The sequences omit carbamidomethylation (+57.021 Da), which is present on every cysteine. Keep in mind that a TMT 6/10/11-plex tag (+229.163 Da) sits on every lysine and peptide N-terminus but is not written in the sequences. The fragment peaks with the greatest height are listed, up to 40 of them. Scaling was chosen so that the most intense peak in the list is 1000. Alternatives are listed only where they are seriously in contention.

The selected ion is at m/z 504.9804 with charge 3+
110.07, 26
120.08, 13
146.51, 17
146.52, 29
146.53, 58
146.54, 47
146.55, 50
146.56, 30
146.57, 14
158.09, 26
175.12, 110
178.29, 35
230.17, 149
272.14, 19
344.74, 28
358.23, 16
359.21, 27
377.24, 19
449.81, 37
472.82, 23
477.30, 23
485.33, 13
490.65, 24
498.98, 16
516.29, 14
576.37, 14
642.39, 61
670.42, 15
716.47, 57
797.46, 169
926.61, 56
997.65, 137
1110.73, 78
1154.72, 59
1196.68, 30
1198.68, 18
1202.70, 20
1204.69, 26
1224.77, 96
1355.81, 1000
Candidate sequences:
- Q[Deamidated]KPLALNNR | firm, 99%
Elemental formula: C61[13C]8H119N17[15N]2O18
Theoretical neutral mass: 1511.9190 Da
Error: +0.3 ppm
Share of listed intensity explained: 38%
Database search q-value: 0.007
Protein's organism: Mus musculus
Order not fixed by the main ion series: P3-L4
Peaks accounted for:
110.07, 26 = unassigned
120.08, 13 = unassigned
146.51, 17 = unassigned
146.52, 29 = unassigned
146.53, 58 = unassigned
146.54, 47 = unassigned
146.55, 50 = unassigned
146.56, 30 = unassigned
146.57, 14 = unassigned
158.09, 26 = y(1)-NH3
175.12, 110 = y(1)
178.29, 35 = unassigned
230.17, 149 = cleaved tag
272.14, 19 = y(2)-NH3
344.74, 28 = unassigned
358.23, 16 = unassigned
359.21, 27 = b(1)
377.24, 19 = unassigned
449.81, 37 = unassigned
472.82, 23 = unassigned
477.30, 23 = unassigned
485.33, 13 = unassigned
490.65, 24 = unassigned
498.98, 16 = p-H2O+++
516.29, 14 = y(4)
576.37, 14 = unassigned
642.39, 61 = unassigned
670.42, 15 = unassigned
716.47, 57 = b(2)
797.46, 169 = y(7)
926.61, 56 = b(4)
997.65, 137 = b(5)
1110.73, 78 = b(6)
1154.72, 59 = y(8)
1196.68, 30 = unassigned
1198.68, 18 = unassigned
1202.70, 20 = unassigned
1204.69, 26 = unassigned
1224.77, 96 = b(7)
1355.81, 1000 = unassigned

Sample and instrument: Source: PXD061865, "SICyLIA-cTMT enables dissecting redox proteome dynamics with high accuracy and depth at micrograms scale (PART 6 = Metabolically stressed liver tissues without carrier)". Taxon: Mus musculus. Recorded for this sample: strain: C57BL/6J background; material: liver; tmt channels: wild type and ob/ob mouse livers. enzyme=trypsin. The instrument was Orbitrap Fusion Lumos. Peaks come from MaxQuant's processed lists, in which most multiply charged fragments are given as 1+.